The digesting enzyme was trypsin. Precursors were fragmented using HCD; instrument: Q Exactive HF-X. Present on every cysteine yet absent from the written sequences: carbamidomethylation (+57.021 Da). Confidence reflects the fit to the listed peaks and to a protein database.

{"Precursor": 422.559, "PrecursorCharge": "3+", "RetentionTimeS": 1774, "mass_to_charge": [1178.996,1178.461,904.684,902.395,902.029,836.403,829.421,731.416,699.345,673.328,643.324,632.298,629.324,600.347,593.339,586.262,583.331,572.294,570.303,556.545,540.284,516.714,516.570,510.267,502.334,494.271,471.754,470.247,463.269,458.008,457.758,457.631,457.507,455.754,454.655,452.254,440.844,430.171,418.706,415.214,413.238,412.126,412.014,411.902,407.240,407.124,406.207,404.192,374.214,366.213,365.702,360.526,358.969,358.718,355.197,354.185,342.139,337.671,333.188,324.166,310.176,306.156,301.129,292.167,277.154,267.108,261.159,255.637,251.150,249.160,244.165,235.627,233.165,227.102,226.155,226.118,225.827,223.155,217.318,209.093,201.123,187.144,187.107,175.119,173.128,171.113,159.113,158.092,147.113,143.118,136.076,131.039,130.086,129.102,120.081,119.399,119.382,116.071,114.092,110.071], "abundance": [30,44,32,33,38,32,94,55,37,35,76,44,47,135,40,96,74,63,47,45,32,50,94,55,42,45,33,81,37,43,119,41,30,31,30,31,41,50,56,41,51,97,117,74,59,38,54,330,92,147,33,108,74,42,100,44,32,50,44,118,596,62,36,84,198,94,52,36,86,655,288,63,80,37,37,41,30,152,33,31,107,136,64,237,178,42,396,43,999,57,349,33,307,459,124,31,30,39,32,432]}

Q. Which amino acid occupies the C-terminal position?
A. Lysine, symbol K.

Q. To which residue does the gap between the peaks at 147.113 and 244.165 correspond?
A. Spacing 97.052 -> proline (P), residue mass 97.053.

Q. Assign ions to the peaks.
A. {"y1": 147.113, "y2": 244.165, "y4": 510.267, "y4 2+": 255.637, "y5": 673.328, "y7": 829.421, "y7 2+": 415.214, "y8 2+": 471.754, "y9 2+": 540.284, "y9 3+": 360.526, "b2": 187.107, "b3": 324.166, "b5": 494.271, "b6": 593.339, "y1-H2O": 129.102, "y1-NH3": 130.086, "y2-H2O": 226.155, "y3-H2O": 355.197, "y7-H2O 2+": 406.207, "b3-H2O": 306.156, "a2": 159.113, "int VHIG": 407.240, "int YHE": 430.171, "imm. H": 110.071, "imm. Y": 136.076}

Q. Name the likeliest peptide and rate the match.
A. SVHIGVYHEPK 99%